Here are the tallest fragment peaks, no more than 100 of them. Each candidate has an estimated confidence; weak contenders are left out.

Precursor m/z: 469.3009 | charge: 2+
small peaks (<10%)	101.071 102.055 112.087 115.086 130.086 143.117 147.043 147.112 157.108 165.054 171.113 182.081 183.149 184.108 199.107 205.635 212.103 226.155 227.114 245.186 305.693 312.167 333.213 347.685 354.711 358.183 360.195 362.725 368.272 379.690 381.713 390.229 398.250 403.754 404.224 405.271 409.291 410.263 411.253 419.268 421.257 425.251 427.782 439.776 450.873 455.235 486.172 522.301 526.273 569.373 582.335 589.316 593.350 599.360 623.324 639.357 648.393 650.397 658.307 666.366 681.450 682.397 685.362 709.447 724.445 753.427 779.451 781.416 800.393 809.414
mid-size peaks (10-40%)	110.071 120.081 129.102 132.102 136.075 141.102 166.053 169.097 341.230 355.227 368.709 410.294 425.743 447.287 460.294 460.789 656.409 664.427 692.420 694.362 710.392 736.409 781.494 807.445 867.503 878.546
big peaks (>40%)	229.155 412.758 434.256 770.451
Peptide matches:
#1 RPRVTVPL - probable, 95%
Modifications: none
Mass error: +0.4 ppm
Bond coverage: 5 of 7
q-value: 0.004
Observed mass: 936.587 Da
Interpreted peaks: y1 (132.102) | y2 (229.155) | y7 (781.494) | b3 (410.263) | b5++ (305.693) | b6 (709.447) | b6++ (355.227) | b7++ (403.754) | b5-NH3 (593.350) | b6-NH3 (692.420) | a6 (681.450) | p-H2O++ (460.294) | p-NH3++ (460.789) | PRVTVP internal (650.397) | imm. R-NH3 (112.087)

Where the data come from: The sample derives from Homo sapiens. Sample conditions: strain: LP-1; material: cell line MHC class I immunopeptides; extract: 35% acetonitrile C18 elution. Keep in mind that nobody digested this sample with a protease before measuring it. Which instrument and fragmentation? Q Exactive and HCD.